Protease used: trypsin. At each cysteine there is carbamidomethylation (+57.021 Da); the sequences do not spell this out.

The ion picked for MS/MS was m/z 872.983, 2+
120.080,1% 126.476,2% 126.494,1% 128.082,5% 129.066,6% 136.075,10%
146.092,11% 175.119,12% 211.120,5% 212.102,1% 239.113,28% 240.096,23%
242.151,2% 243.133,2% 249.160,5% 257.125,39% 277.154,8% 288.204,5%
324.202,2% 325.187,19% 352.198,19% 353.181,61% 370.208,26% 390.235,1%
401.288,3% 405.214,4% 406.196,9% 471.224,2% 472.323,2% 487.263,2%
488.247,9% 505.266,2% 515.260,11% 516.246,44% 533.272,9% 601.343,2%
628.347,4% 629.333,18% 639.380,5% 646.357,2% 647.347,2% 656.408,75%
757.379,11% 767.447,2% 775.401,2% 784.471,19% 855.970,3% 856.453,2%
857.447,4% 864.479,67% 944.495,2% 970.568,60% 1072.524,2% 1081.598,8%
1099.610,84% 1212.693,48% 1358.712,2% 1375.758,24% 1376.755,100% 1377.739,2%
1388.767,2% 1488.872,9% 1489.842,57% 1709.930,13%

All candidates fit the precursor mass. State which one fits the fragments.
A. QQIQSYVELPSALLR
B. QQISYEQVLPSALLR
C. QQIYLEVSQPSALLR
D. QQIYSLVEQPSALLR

Choose C, QQIYLEVSQPSALLR. b and y ions matched in the spectrum: 8 for A, 8 for B, 15 for C and 11 for D.

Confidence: 0.99
Peak identities:
mz,ion
136.075,immonium Y
175.119,y1
239.113,b2-H2O
240.096,b2-NH3
242.151,QI internal
243.133,LE internal
249.160,IY-CO internal
257.125,b2
277.154,IY internal
288.204,y2
352.198,b3-H2O
353.181,b3-NH3
370.208,b3
401.288,y3
405.214,QIY internal
406.196,YLE internal
472.323,y4
505.266,YLEV internal
515.260,b4-H2O
516.246,b4-NH3
533.272,b4
628.347,b5-H2O
629.333,b5-NH3
639.380,y6-NH3
646.357,b5
656.408,y6
767.447,y7-NH3
775.401,b6
784.471,y7
856.453,b7-H2O
857.447,b7-NH3
970.568,y9
1072.524,b9-NH3
1081.598,y10-H2O
1099.610,y10
1212.693,y11
1375.758,y12